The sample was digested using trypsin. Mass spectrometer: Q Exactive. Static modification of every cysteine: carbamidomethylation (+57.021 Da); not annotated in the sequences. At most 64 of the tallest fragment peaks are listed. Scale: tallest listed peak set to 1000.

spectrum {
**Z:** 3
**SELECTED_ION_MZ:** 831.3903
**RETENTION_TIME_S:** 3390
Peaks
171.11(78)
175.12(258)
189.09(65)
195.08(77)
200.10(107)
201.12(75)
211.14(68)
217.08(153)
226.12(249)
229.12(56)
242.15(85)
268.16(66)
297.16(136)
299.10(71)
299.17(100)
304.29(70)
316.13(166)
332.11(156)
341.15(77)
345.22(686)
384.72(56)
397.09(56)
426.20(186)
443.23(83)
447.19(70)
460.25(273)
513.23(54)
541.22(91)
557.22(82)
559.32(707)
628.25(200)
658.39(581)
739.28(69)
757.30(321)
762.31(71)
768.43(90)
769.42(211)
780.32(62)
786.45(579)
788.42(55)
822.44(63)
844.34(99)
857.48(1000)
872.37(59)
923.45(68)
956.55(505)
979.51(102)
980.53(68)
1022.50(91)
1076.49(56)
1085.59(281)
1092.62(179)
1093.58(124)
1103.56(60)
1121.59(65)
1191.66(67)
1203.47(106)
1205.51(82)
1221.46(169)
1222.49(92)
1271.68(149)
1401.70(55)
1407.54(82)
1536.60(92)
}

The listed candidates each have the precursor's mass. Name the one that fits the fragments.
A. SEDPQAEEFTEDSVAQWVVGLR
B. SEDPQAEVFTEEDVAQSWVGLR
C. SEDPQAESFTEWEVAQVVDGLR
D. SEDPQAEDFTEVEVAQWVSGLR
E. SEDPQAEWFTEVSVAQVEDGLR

C = SEDPQAESFTEWEVAQVVDGLR.

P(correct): 99%
Annotated peaks: 171.11 = VA internal, 175.12 = y1, 189.09 = a2, 200.10 = QA internal, 201.12 = EV-CO internal, 217.08 = b2, 226.12 = PQ internal, 229.12 = EV internal, 297.16 = PQA internal, 299.17 = VAQ internal, 316.13 = EW internal, 332.11 = b3, 341.15 = DPQ internal, 345.22 = y3, 384.72 = y7-H2O++, 426.20 = PQAE internal, 443.23 = y4-NH3, 460.25 = y4, 513.23 = PQAES internal, 557.22 = b5, 559.32 = y5, 628.25 = b6, 658.39 = y6, 739.28 = b7-H2O, 757.30 = b7, 768.43 = y7-H2O, 769.42 = y7-NH3, 786.45 = y7, 857.48 = y8, 956.55 = y9, 1085.59 = y10, 1203.47 = b11-H2O, 1271.68 = y11, 1536.60 = b13